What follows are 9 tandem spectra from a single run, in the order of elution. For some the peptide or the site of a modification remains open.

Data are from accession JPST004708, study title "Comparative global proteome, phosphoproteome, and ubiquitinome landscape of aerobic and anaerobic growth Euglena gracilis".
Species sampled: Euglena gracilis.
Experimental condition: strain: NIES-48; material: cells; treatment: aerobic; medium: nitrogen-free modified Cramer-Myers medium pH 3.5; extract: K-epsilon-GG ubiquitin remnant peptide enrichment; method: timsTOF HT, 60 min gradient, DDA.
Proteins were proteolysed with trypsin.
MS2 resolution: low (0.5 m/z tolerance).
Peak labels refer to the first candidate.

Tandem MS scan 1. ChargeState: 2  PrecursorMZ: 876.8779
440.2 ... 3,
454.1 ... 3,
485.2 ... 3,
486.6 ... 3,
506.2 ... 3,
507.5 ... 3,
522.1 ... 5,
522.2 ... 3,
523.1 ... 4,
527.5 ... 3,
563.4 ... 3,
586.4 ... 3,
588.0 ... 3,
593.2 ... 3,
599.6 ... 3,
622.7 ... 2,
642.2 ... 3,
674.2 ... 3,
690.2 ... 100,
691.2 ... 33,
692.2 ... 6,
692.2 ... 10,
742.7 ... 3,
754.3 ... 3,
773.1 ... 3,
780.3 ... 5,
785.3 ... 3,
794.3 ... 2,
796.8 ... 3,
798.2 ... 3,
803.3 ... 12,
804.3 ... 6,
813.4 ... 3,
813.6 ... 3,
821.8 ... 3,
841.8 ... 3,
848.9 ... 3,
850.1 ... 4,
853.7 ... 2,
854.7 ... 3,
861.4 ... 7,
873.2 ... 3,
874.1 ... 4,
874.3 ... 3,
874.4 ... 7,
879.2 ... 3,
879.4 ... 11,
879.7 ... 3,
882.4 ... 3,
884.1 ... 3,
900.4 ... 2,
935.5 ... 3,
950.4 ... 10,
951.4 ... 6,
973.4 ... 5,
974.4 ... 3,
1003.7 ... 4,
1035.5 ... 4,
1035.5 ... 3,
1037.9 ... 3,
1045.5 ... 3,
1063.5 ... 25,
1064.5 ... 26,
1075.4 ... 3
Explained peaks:
- 522.1: y5
- 593.2: y6
- 690.2: y7
- 691.2: y7 isotope
- 780.3: b9
- 785.3: y8-H2O
- 803.3: y8
- 804.3: y8 isotope
- 861.4: b10-H2O
- 874.4: y9
- 879.4: b10
- 950.4: b11
- 951.4: b11 isotope
- 973.4: y10
- 974.4: y10 isotope
- 1045.5: b12-H2O
- 1063.5: b12
Putative peptide: GGASGYDTAVALPASGDDE, probability 90%
Calculated mass: 1751.7486 Da; Cleavages seen: 6 of 18; Protein match: Oxygen-evolving enhancer protein 1, chloroplastic (PSBO, P46483); Peptide ends: one end was not made by the enzyme

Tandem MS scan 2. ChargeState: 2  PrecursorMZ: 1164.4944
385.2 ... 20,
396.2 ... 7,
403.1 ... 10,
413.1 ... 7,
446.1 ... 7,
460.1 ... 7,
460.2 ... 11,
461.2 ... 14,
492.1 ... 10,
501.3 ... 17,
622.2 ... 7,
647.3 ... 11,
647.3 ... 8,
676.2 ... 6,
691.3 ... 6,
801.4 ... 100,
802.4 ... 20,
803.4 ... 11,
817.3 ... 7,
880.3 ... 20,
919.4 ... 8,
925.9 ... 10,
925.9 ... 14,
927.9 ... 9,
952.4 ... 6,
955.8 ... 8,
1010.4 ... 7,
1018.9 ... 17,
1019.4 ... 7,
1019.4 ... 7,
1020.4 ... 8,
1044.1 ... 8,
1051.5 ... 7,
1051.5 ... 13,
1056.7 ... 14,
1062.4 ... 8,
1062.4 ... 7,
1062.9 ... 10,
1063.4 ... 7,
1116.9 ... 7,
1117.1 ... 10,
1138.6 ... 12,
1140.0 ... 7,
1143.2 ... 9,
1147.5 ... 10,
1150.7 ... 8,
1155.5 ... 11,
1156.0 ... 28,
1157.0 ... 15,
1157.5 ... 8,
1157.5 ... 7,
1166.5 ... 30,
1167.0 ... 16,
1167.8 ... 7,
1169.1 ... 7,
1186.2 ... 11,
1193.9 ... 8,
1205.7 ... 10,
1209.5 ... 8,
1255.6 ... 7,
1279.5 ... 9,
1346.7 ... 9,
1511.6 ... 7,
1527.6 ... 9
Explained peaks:
- 385.2: y3
- 460.2: b4-H2O
- 461.2: b4-NH3
- 622.2: a6
- 647.3: y5
- 801.4: y7
- 802.4: y7 isotope
- 880.3: b8
- 919.4: b9-H2O
- 925.9: y17²⁺
- 1018.9: y18²⁺
- 1051.5: y9
- 1062.9: y19²⁺
- 1155.5: prec-H2O²⁺
- 1527.6: b14
Putative peptide: GFSWN(+0.98)GDDGPDQSYPGFDPLR, probability 80%; something else, probability 20%

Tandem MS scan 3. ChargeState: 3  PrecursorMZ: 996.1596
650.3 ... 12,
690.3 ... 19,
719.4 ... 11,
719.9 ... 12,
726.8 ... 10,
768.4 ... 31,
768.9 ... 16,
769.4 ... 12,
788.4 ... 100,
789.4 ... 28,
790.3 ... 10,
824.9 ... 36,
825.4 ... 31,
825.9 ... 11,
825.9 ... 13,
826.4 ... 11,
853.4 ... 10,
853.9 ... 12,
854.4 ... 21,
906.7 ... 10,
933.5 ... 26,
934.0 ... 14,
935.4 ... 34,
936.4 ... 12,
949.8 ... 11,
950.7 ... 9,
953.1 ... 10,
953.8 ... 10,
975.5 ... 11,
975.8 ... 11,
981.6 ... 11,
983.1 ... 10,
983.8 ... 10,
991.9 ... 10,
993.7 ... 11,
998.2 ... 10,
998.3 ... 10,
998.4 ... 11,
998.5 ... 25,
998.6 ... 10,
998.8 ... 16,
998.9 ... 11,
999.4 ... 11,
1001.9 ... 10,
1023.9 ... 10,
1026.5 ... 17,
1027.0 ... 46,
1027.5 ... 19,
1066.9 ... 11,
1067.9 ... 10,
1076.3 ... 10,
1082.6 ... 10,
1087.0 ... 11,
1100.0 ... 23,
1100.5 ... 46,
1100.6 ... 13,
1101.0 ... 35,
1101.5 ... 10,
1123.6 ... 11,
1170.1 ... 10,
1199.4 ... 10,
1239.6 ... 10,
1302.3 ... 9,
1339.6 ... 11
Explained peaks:
- 690.3: b12²⁺
- 768.4: b14²⁺
- 788.4: y6
- 789.4: y6 isotope
- 824.9: b15²⁺
- 853.4: b16²⁺
- 933.5: b17²⁺
- 935.4: y7
- 936.4: y7 isotope
- 1027.0: b18²⁺
- 1100.5: b19²⁺
Putative peptide: VAQ(+0.98)VIHGRWAM(+15.99)LGVLGC(+57.02)WFPEC(+57.02)INR, probability 60%; something else, probability 40%

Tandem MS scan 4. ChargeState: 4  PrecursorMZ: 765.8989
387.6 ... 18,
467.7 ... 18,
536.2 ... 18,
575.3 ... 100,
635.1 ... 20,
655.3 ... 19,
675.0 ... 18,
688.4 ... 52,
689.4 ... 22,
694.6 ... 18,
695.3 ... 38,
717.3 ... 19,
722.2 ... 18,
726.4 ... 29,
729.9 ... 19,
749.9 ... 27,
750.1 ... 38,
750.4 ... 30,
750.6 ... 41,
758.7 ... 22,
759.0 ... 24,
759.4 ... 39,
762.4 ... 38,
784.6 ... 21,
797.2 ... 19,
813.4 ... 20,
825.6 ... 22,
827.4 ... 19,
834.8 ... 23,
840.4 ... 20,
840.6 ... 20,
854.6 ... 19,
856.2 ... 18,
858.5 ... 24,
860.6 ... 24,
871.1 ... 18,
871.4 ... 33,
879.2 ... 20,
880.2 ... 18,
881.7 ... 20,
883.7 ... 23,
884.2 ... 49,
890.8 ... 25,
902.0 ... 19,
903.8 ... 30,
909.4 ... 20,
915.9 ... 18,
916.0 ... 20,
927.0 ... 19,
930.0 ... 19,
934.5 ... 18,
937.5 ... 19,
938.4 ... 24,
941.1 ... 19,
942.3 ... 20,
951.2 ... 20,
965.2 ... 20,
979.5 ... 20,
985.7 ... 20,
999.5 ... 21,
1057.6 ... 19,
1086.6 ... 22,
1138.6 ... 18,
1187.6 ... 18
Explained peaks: none made
Putative peptide: unknown

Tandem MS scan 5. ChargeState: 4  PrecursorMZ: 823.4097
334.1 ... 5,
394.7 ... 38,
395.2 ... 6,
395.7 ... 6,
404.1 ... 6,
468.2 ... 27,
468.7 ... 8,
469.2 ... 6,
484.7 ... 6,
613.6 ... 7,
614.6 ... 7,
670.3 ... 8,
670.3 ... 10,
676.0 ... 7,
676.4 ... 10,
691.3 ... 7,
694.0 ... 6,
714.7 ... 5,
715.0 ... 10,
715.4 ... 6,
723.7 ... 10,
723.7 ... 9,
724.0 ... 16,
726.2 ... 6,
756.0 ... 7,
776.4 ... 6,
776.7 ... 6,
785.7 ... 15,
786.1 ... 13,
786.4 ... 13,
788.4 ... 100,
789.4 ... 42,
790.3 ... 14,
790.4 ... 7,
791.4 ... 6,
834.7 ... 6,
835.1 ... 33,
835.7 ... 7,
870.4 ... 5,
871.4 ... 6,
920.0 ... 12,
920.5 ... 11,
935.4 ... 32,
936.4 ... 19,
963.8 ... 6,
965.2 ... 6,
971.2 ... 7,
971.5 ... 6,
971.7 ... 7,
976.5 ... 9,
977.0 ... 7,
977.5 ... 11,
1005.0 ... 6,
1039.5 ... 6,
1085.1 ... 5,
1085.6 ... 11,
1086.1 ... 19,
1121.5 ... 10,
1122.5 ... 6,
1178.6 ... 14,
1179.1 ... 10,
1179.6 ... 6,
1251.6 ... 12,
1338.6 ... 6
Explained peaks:
- 394.7: y6²⁺
- 468.2: y7²⁺
- 484.7: b8²⁺
- 670.3: y10²⁺ or b18³⁺
- 691.3: y5
- 724.0: b19³⁺
- 785.7: b13²⁺ or b20³⁺
- 788.4: y6
- 789.4: y6 isotope
- 835.1: b21³⁺
- 870.4: b15²⁺
- 920.0: b16²⁺
- 935.4: y7
- 936.4: y7 isotope
- 976.5: b17²⁺
- 1005.0: b18²⁺
- 1085.1: b19²⁺
- 1121.5: y8
- 1122.5: y8 isotope
- 1178.6: b20²⁺
- 1251.6: b21²⁺
- 1338.6: y10
Putative peptide: YRVAQ(+0.98)VIHGRWAMLGVLGC(+57.02)WFPEC(+57.02)INR isolated at M+1, probability 90%
Calculated mass: 3288.6260 Da; Cleavages seen: 9 of 26; Protein match: Light harvesting chlorophyll a /b binding protein of PSII (LHCPII, Q39725)

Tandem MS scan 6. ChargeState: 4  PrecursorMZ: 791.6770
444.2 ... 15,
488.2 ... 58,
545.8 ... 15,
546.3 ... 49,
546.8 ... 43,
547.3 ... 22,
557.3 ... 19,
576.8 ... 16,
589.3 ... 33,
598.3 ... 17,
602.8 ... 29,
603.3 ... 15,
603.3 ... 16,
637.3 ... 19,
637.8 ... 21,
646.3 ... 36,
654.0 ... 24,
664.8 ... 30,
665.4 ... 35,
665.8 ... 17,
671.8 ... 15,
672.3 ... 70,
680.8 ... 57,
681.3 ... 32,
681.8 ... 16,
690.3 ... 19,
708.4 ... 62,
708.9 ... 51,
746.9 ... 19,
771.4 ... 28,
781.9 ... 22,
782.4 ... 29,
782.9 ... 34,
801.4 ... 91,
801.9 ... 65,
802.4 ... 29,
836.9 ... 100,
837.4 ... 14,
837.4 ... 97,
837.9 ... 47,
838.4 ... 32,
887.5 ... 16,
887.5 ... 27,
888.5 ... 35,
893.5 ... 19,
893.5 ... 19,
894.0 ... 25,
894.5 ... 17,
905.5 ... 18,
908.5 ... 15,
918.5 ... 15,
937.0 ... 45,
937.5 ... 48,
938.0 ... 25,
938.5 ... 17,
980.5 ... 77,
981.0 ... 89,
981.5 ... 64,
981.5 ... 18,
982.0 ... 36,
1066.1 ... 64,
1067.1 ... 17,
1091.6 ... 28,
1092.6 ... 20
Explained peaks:
- 444.2: b8²⁺
- 488.2: y4
- 546.3: b10²⁺
- 598.3: b5-H2O
- 602.8: b11²⁺
- 646.3: b12²⁺
- 672.3: y6
- 771.4: y7
- 782.4: b15²⁺
- 801.4: y14²⁺
- 836.9: y15²⁺
- 887.5: b8
- 894.0: y16²⁺
- 908.5: y8
- 918.5: b17²⁺
- 937.5: y17²⁺
- 981.0: y18²⁺
- 1066.1: y20²⁺
- 1091.6: b10
- 1092.6: b10 isotope
Putative peptide: LN(+0.98)HHLSALFGLSSLAWSGHLIHVAIPESR, probability 85%; something else, probability 15%
Calculated mass: 3162.6727 Da; Cleavages seen: 13 of 28; Protein match: Photosystem I P700 chlorophyll a apoprotein A2 (psaB, P19431)

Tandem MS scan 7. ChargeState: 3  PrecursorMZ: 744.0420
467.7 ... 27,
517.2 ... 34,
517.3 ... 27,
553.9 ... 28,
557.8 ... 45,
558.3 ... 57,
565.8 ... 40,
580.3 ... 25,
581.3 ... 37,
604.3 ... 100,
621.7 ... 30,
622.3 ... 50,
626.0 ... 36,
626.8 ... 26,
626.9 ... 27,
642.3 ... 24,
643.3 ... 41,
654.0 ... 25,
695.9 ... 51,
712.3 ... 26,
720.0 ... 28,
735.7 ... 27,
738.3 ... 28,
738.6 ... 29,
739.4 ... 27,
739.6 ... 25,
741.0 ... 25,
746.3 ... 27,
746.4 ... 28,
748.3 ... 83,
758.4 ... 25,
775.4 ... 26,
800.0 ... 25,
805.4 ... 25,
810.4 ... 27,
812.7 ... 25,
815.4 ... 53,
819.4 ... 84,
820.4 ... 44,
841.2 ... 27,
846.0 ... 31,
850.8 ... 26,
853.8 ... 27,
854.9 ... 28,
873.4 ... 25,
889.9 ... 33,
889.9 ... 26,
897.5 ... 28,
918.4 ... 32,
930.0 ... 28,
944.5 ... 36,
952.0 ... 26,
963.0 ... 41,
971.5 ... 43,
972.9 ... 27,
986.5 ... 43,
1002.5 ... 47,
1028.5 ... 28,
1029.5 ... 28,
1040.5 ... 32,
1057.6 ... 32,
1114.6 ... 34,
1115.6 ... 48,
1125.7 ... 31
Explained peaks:
- 557.8: b11²⁺
- 580.3: y6
- 643.3: b6 or y12²⁺
- 944.5: b9
- 952.0: y18²⁺
- 963.0: b18²⁺
- 1002.5: y9
- 1029.5: y19²⁺
- 1057.6: b10
- 1114.6: b11
- 1115.6: y10
Putative peptide: NGRLAMLGMLGLFM(+15.99)QGFATGK isolated at M+1, probability 85%; NGRLAMLGM(+15.99)LGLFMQGFATGK isolated at M+1, probability 10%
Positional isomers that this scan does not fully resolve.
Calculated mass: 2228.1268 Da; Cleavages seen: 8 of 20; Protein match: Chloroplast light-harvesting complex II protein Lhcbm3 (A4QPH9)

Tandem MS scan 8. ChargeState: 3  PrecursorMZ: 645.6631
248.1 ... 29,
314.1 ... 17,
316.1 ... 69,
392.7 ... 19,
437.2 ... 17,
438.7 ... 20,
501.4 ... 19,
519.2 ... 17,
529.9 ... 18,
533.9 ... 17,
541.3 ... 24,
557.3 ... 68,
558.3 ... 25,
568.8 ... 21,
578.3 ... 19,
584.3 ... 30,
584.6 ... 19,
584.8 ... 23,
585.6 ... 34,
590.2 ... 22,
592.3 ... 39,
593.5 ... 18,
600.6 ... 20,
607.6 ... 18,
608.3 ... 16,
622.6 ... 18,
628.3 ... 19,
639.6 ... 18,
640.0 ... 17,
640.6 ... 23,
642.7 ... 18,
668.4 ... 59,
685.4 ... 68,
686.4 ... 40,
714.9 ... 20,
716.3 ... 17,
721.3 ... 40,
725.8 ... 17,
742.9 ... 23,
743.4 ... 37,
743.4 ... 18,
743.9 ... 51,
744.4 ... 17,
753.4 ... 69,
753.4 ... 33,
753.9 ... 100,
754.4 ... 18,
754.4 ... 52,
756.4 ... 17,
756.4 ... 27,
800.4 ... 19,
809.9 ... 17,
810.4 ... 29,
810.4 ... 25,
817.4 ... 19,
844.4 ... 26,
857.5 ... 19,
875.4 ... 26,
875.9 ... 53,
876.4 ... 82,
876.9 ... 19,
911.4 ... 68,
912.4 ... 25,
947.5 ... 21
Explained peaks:
- 316.1: b3
- 541.3: y5
- 578.3: y11²⁺
- 628.3: y6
- 640.0: prec-H2O³⁺
- 753.9: y14²⁺
- 810.4: y15²⁺
- 876.4: y16²⁺
- 911.4: y17²⁺
Putative peptide: LAMIGM(+15.99)FGLEVQ(+0.98)SHVTGK, probability 50%; LAMIGM(+15.99)FGLEVQSHVTGK isolated at M+1, probability 5%; something else, probability 45%
The 1 Da shift has two readings: isotope or deamidation.

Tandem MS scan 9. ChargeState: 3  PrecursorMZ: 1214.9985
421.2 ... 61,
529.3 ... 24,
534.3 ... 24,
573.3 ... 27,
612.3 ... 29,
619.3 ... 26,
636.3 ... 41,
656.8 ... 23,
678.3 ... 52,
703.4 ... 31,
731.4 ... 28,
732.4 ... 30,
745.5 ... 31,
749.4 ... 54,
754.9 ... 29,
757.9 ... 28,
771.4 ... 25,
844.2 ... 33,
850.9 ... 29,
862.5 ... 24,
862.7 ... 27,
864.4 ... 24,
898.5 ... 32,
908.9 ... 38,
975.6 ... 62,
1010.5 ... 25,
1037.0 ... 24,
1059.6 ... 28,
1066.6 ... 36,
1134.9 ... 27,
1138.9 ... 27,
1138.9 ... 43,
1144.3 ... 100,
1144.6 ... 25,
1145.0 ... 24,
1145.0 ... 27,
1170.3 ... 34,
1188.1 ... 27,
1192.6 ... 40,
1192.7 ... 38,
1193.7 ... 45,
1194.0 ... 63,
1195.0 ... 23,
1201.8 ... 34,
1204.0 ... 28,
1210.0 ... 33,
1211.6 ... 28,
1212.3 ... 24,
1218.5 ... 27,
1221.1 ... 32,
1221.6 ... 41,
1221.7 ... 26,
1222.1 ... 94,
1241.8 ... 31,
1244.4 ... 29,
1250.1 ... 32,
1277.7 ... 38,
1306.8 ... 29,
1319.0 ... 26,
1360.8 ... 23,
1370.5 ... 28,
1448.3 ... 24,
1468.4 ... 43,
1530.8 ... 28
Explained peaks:
- 421.2: b4
- 619.3: b6-NH3
- 636.3: b6
- 731.4: b7-H2O
- 732.4: b7-NH3
- 749.4: b7
- 862.5: b8
- 975.6: b9
- 1144.3: y33³⁺
- 1145.0: b22²⁺
- 1192.6: y23²⁺
- 1201.8: b11
- 1221.1: y24²⁺
- 1241.8: b12-NH3
- 1277.7: y25²⁺
Putative peptide: LVHAQSILLILGTQVLLM(+15.99)GAAEAYRTGNGLGNFGK isolated at M+1, probability 55%; LVHAQSILLILGTQVLLM(+15.99)GAAEAYRTGN(+0.98)GLGNFGK, probability 30%; LVHAQSILLILGTQVLLM(+15.99)GAAEAYRTGNGLGN(+0.98)FGK, probability 5%
The 1 Da shift has two readings: isotope or deamidation.